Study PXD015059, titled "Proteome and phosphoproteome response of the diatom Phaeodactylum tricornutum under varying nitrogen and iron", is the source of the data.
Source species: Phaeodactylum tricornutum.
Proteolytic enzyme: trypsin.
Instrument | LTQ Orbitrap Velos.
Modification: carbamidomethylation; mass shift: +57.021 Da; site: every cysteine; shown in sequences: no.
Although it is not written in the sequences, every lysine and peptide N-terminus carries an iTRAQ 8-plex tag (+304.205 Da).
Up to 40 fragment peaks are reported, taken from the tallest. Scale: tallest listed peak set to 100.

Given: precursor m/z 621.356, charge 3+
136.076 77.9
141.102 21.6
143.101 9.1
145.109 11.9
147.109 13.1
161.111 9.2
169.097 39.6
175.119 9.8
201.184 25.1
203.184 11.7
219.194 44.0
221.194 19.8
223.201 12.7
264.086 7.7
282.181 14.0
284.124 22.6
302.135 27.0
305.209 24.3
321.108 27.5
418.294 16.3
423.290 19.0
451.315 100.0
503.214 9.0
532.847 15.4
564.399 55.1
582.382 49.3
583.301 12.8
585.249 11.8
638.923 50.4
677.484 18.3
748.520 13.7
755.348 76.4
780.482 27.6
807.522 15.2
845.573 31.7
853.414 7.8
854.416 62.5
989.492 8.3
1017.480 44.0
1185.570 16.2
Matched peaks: 451.315: y_1, 564.399: y_2, 677.484: y_3, 748.520: y_4, 845.573: y_5, 423.290: y_5^2, 583.301: b_2, 755.348: b_4, 854.416: b_5, 1017.480: b_6, 1185.570: b_8, 141.102: internal PA-CO, 169.097: internal PA, 282.181: internal PAI, 136.076: Y immonium, 305.209: cleaved tag
Shortlist:
* YDGDVYPAILK: almost certain
Chemical formula: C73[13C]14H136N18[15N]2O24 | Bond coverage: 8 of 10 | Taxon: Phaeodactylum tricornutum | Order not fixed by the main ion series: Y1-D2, G3-D4